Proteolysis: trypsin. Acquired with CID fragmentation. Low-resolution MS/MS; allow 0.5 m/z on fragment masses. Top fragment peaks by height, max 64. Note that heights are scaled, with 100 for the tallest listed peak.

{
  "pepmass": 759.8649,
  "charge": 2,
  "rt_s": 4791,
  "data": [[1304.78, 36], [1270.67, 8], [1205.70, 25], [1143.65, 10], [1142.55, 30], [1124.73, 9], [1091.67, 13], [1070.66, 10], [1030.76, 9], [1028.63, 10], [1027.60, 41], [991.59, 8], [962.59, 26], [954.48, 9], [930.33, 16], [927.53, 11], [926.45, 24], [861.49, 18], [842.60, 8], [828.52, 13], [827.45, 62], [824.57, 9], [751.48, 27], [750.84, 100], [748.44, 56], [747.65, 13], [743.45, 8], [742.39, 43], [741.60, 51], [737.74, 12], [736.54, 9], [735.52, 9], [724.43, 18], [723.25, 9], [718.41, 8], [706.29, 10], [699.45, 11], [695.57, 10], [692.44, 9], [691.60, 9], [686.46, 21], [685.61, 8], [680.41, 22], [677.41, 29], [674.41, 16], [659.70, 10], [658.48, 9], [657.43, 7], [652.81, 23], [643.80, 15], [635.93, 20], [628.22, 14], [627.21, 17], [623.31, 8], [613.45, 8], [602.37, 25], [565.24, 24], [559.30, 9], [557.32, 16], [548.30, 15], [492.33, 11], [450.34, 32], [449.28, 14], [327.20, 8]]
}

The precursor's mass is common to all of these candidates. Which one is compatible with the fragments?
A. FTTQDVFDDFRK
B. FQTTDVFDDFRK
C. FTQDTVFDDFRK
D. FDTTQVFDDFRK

Best fit: C
Per candidate, the matched b and y ions number 10 for A, 9 for B, 13 for C and 8 for D.

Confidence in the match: 0.99
Peak assignments: {"750.84": "prec-H2O++", "827.45": "y6", "1027.60": "y8", "450.34": "y3", "1142.55": "y9", "565.24": "y4 or a5", "926.45": "y7", "680.41": "y5", "686.46": "y11++", "635.93": "y10++", "674.41": "b6-H2O", "548.30": "y4-NH3", "828.52": "y6 isotope", "927.53": "y7 isotope", "492.33": "b4", "1028.63": "y8 isotope", "1143.65": "y9 isotope", "692.44": "b6", "954.48": "b8", "1270.67": "y10"}